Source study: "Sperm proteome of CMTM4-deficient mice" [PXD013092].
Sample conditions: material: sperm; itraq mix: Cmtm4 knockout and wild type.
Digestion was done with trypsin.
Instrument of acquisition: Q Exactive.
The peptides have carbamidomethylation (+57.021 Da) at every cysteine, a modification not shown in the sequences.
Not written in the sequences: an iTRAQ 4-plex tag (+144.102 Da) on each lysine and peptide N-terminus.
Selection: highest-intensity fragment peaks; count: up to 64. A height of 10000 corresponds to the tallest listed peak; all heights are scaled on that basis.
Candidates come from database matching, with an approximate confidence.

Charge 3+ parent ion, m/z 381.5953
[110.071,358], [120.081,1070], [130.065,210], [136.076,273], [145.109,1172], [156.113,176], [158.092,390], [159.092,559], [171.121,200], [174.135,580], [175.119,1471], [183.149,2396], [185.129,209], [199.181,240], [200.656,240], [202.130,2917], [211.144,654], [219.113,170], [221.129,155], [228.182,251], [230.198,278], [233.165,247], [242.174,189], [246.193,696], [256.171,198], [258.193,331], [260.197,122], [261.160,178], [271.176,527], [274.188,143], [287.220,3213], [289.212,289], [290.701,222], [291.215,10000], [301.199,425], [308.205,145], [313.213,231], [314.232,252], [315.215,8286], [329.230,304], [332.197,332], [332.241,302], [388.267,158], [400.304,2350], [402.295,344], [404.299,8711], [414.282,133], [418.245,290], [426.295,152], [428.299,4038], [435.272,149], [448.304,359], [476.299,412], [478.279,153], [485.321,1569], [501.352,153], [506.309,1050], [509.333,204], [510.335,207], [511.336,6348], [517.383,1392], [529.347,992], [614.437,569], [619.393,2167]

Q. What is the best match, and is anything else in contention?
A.
* GLITPIIK - 99%

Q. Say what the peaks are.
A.
291.215	y1
404.299	y2
315.215	b2
511.336	b4-H2O
428.299	b3
287.220	a2
202.130	b1
183.149	int(PI-CO)
400.304	a3
517.383	y3
145.109	cleaved tag
529.347	b4
211.144	int(PI)
174.135	a1
614.437	y4
501.352	a4
274.188	y1-NH3

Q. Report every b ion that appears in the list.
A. b1, b2, b3 and b4.

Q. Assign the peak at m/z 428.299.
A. The ion b3 gives the peak at m/z 428.299; it corresponds to the first 3 residues (GLI), charge 1+.

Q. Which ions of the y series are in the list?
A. y1, y2, y3 and y4.